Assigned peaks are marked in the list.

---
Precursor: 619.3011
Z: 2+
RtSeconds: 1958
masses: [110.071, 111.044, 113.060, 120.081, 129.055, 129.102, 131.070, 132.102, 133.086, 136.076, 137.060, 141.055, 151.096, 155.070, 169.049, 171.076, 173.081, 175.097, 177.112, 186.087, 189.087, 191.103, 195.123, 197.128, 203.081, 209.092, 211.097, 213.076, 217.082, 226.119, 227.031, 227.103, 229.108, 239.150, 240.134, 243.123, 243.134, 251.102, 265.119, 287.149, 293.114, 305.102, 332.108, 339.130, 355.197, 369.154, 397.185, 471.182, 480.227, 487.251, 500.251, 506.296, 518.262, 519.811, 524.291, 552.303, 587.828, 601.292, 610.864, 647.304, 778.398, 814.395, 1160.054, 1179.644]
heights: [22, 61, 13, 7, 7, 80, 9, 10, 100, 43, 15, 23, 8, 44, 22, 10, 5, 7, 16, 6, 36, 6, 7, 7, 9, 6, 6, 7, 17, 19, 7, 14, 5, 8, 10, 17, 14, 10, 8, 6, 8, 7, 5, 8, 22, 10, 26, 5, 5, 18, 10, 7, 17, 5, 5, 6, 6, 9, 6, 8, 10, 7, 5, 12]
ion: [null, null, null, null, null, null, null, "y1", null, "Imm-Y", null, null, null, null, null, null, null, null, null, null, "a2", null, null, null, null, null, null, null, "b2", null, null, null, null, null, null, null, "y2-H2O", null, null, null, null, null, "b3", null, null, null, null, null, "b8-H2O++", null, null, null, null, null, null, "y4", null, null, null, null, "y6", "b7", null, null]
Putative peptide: SEDKPEKYEL (confidence 99%)
PTMs: none
Molecular formula: C54H84N12O21
Theoretical neutral mass: 1236.5874 Da
Error: +0.2 ppm
Share of listed intensity explained: 16%
Cleavages seen: 6 of 9
Observed mass: 1236.588 Da
Residues whose order the peaks leave open: S1-E2, P5-E6, Y8-E9

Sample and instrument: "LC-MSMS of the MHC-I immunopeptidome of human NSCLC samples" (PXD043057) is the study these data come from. The sample was sourced from Homo sapiens. Sample details: material: lung tumor tissue; clinical group: non-small cell lung carcinoma; extract: MHC class I immunoprecipitation (W6/32), eluted peptides. The analysis was done without digesting the sample with a protease. MS/MS acquired on orbitrap.